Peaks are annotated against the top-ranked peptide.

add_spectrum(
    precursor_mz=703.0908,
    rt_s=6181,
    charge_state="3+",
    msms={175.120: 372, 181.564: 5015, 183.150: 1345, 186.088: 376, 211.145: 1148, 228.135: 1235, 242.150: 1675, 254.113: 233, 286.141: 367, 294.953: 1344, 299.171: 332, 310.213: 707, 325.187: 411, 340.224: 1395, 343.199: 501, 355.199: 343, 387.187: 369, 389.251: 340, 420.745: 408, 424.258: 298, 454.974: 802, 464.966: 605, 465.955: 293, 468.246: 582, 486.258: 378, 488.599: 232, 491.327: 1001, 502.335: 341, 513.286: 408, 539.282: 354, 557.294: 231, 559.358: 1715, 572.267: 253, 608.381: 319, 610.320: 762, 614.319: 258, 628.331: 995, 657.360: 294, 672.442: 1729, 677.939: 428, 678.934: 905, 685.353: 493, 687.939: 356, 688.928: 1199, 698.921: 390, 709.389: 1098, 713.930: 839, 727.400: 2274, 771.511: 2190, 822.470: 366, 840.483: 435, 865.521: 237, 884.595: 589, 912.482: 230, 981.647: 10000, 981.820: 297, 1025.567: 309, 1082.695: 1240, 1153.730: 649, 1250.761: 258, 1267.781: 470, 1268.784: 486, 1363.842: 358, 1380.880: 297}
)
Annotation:
| m/z | ion |
|---|---|
| 175.120 | y1 +R |
| 389.251 | y3 +IT |
| 502.335 | y4 +L |
| 559.358 | y5 +G |
| 672.442 | y6 +L |
| 771.511 | y7 +V |
| 884.595 | y8 +I |
| 981.647 | y9 +P |
| 491.327 | y9++ |
| 1082.695 | y10 +T |
| 1153.730 | y11 +A |
| 1267.781 | y12 +N |
| 242.150 | b2 +AK(ac) |
| 343.199 | b3 +T |
| 557.294 | b5 +VD |
| 628.331 | b6 +A |
| 727.400 | b7 +V |
| 840.483 | b8 +L |
| 420.745 | b8++ |
| 1025.567 | b10 +NA |
| 513.286 | b10++ |
| 1363.842 | y13-NH3 |
| 325.187 | b3-H2O |
| 424.258 | b4-H2O |
| 539.282 | b5-H2O |
| 610.320 | b6-H2O |
| 709.389 | b7-H2O |
| 355.199 | b7-H2O++ |
| 822.470 | b8-H2O |
| 183.150 | int(PI-CO) |
| 186.088 | int(NA) |
| 211.145 | int(PI) |
| 228.135 | int(LN) |
| 286.141 | int(VDA) |
| 299.171 | int(LNA) |
| 310.213 | int(PIV) |
| 387.187 | int(TVDA) |
| 486.258 | int(K(ac)TVD) |
| 1268.784 | y12 isotope |
Plausible peptides: {"AK(ac)TVDAVLNATPIVLGLITR": 0.98}
Modifications: acetylation on K2 | Calculated mass: 2106.2412 Da | Error: +4.4 ppm | Matched intensity: 69% | Bonds covered: 16 of 19 | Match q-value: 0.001 | From protein: Phosphatidylinositol-3-phosphatase SAC1 (SAC1, P32368) | Cleavage: one end was not made by the enzyme | Order not shown by the fragments: A1-K2, V4-D5, I18-T19

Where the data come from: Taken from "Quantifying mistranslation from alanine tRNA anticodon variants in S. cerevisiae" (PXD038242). Sample: Saccharomyces cerevisiae. Sample conditions: material: cells; medium: medium lacking leucine and uracil. Peptides were generated by digestion with trypsin. Spectra were acquired by HCD fragmentation; the instrument was Orbitrap Eclipse.